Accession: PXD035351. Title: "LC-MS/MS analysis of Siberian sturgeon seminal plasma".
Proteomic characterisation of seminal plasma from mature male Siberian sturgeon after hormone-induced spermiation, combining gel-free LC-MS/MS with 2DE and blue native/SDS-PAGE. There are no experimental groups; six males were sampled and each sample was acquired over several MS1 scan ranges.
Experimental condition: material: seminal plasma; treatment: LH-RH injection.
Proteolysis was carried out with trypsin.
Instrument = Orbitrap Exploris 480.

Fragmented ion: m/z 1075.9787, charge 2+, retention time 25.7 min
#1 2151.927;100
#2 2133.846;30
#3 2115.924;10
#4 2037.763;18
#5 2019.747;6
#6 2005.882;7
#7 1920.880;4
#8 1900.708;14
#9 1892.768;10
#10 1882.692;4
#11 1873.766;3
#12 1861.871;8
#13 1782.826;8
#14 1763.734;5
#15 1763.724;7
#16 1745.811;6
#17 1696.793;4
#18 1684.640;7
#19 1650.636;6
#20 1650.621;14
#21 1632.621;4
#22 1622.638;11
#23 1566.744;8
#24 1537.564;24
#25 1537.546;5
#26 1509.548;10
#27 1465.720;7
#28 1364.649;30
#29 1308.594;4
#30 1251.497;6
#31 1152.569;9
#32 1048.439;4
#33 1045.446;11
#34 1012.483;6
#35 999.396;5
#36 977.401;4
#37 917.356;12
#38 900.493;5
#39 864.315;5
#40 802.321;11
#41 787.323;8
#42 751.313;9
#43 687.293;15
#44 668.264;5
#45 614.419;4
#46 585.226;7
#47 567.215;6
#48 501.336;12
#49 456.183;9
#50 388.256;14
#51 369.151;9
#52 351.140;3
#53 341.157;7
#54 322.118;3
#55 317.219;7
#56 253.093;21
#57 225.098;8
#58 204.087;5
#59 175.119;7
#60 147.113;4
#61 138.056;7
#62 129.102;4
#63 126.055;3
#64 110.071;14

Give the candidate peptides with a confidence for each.
GSSHSETTPDHDC(+45.99)HIIAGLK
Reliability: 0.99

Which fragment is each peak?
1364.649 = y12, 1650.621 = b15, 388.256 = y4, 110.071 = imm. H, 501.336 = y5, 1622.638 = a15, 1509.548 = a14, 1152.569 = y10, 369.151 = b4, 456.183 = b5, 787.323 = b8, 1566.744 = y14, 1782.826 = y16, 1763.724 = b16, 1465.720 = y13, 585.226 = b6, 317.219 = y3, 341.157 = a4, 1251.497 = b12, 567.215 = b6-H2O, 900.493 = y8, 1537.546 = b14, 668.264 = b7-H2O, 999.396 = b10, 147.113 = y1, 129.102 = y1-H2O, 1632.621 = b15-H2O, 614.419 = y6, 351.140 = b4-H2O, 1873.766 = b18-H2O

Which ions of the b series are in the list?
b4, b5, b6, b8, b10, b12, b14, b15 and b16.